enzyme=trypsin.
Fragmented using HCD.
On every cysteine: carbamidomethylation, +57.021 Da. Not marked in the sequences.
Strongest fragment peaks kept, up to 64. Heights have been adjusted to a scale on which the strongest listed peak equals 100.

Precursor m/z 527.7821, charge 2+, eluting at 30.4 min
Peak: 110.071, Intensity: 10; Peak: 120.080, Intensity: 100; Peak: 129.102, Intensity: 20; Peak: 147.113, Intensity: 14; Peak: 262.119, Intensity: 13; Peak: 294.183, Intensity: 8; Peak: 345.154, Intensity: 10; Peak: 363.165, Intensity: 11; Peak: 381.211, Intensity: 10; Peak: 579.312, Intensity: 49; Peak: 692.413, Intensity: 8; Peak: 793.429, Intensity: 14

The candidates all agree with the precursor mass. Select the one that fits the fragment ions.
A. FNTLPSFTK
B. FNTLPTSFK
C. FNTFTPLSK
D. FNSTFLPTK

B, FNTLPTSFK.

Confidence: 99%
Interpreted peaks:
147.11 → y1
294.18 → y2
381.21 → y3
579.31 → y5
262.12 → b2
363.17 → b3
129.10 → y1-H2O
345.15 → b3-H2O
120.08 → F immonium